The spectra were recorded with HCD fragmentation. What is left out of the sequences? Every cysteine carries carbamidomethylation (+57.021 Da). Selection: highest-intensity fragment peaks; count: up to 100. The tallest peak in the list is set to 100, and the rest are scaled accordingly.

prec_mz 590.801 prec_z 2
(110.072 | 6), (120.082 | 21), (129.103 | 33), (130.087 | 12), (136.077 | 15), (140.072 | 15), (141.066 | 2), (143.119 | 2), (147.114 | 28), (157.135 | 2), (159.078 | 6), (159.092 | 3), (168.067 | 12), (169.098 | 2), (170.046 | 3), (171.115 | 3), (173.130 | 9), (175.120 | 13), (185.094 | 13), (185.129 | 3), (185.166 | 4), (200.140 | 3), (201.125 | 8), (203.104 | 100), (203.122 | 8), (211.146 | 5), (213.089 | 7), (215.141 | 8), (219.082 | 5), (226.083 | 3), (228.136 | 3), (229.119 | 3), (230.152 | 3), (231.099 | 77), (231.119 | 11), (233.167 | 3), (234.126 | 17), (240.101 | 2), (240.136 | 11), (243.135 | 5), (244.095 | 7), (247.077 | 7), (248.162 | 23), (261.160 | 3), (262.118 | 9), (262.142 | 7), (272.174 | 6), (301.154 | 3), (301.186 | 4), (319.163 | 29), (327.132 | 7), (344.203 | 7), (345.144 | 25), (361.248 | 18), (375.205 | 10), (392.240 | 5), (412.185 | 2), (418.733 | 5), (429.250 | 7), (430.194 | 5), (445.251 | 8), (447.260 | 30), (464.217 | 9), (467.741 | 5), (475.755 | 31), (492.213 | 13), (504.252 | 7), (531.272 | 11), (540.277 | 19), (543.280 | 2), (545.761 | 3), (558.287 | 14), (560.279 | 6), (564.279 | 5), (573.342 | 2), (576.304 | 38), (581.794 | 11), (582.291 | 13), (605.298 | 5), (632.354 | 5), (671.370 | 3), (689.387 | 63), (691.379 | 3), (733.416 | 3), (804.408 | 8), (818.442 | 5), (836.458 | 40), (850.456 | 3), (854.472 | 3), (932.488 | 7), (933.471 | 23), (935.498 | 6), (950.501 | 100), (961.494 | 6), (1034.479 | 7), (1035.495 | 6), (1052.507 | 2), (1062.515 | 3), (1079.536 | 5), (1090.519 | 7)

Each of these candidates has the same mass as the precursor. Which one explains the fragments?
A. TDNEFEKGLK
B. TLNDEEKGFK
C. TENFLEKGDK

C
Counting the matched b and y ions gives 5 for A, 5 for B and 17 for C.

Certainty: very high, 99%
Ions assigned: 147.114 [y1+ +K] | 262.142 [y2+ +D] | 319.163 [y3+ +G] | 447.260 [y4+ +K] | 576.304 [y5+ +E] | 689.387 [y6+ +L] | 836.458 [y7+ +F] | 418.733 [y7++] | 950.501 [y8+ +N] | 475.755 [y8++] | 1079.536 [y9+ +E] | 540.277 [y9++] | 231.099 [b2+ +TE] | 345.144 [b3+ +N] | 492.213 [b4+ +F] | 605.298 [b5+ +L] | 1034.479 [b9+] | 129.103 [y1-H2O+] | 130.087 [y1-NH3+] | 301.154 [y3-H2O+] | 429.250 [y4-H2O+] | 558.287 [y5-H2O+] | 818.442 [y7-H2O+] | 932.488 [y8-H2O+] | 933.471 [y8-NH3+] | 1062.515 [y9-NH3+] | 531.272 [y9-H2O++] | 213.089 [b2-H2O+] | 327.132 [b3-H2O+] | 203.104 [a2+] | 464.217 [a4+] | 581.794 [p-H2O++] | 582.291 [p-NH3++] | 215.141 [int LE-CO] | 226.083 [int EN-H2O] | 233.167 [int FL-CO] | 243.135 [int LE] | 244.095 [int EN] | 261.160 [int FL] | 375.205 [int NFL] | 430.194 [int EKGD] | 504.252 [int ENFL] | 120.082 [immonium F]